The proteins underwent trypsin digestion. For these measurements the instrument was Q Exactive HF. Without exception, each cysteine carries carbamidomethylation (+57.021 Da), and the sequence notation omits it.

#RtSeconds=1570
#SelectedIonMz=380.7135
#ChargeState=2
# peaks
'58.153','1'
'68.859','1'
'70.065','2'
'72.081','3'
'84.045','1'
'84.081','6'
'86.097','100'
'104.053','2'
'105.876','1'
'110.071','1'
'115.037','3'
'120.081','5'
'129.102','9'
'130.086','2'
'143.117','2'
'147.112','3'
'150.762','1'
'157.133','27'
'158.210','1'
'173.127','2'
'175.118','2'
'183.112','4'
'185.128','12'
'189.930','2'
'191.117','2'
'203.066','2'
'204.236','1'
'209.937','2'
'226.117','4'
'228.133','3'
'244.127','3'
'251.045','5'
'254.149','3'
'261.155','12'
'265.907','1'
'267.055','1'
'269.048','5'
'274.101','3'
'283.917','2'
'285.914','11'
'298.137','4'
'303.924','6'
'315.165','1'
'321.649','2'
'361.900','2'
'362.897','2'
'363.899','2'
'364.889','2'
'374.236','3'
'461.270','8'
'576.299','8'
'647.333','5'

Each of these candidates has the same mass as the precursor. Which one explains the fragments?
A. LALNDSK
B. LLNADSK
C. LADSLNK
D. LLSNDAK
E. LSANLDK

The answer is C.

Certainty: 99%
Assigned peaks:
imm(K-NH3): 84.08
imm(L/I): 86.10
y1-H2O: 129.10
y1-NH3: 130.09
y1: 147.11
a2: 157.13
b2: 185.13
int DS: 203.07
int LN: 228.13
y2-NH3: 244.13
y2: 261.16
int ADS: 274.10
y6-H2O++: 315.17
y3: 374.24
y4: 461.27
y5: 576.30
y6: 647.33